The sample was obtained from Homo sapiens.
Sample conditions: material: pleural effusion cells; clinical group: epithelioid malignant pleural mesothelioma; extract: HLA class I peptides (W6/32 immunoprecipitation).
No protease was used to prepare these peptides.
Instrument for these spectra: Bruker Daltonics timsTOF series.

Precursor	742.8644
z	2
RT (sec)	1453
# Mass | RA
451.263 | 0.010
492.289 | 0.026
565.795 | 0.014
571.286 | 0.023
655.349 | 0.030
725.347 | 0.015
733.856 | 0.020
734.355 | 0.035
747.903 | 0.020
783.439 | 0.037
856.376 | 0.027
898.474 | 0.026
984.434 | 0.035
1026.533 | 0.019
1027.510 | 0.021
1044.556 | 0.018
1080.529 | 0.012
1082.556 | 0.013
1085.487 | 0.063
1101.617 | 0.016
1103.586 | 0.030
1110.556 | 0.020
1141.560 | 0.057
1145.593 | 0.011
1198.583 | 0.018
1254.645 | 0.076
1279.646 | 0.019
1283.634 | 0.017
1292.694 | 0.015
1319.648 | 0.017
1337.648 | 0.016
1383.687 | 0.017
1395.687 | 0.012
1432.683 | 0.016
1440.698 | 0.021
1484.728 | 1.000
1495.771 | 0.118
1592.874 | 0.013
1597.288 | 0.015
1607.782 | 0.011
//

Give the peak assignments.
y4 at 492.289; y5 at 655.349; y6 at 783.439; y7 at 898.474; y8 at 1026.533; y9 at 1141.560; y9²⁺ at 571.286; y10 at 1254.645; y11 at 1383.687; b11 at 1319.648; prec-H2O²⁺ at 733.856; prec-NH3²⁺ at 734.355; prec at 1484.728

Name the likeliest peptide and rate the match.
TEIDQDKYAVRF
Chance of being right: 99%

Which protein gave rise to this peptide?
Filamin-A (FLNA, P21333), residues 2381 to 2392.

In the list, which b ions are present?
b11.

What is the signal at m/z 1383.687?
Assignment for m/z 1383.687: y11, i.e. the last 11 residues (EIDQDKYAVRF), charge 1+.

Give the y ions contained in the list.
y4, y5, y6, y7, y8, y9, y10 and y11.